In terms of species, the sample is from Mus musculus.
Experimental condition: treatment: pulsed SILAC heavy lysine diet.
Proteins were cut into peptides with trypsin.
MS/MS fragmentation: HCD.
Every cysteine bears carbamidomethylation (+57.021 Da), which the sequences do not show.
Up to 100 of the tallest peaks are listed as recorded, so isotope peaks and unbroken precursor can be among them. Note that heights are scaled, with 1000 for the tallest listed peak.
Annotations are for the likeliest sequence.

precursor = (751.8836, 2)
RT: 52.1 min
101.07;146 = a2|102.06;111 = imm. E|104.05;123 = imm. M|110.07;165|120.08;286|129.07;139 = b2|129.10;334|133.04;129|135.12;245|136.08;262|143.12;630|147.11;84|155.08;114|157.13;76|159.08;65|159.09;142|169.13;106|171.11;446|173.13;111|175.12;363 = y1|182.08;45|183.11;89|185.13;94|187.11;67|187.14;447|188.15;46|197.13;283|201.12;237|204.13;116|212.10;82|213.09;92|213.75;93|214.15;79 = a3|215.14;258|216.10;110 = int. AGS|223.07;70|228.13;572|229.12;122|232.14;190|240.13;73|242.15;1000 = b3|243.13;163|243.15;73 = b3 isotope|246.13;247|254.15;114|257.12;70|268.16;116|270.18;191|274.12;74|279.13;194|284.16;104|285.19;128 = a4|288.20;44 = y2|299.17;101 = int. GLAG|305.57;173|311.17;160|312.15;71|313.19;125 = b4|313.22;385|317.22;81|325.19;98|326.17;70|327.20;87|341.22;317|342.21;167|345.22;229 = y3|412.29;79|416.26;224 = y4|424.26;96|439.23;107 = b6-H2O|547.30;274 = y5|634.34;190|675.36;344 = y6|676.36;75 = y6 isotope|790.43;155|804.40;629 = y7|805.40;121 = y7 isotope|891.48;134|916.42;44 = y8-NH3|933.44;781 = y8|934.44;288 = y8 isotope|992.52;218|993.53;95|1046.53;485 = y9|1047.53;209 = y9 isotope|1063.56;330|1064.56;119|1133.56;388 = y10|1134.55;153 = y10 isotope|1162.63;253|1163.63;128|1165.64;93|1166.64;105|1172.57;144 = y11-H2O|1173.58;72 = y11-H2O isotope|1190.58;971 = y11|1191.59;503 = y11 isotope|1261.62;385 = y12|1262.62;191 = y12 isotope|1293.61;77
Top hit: AGLAGSLEEQMAGLR 99%
Error: -2.1 ppm | Matched intensity: 45% | Protein's organism: Mus musculus | Termini: one end was not made by the enzyme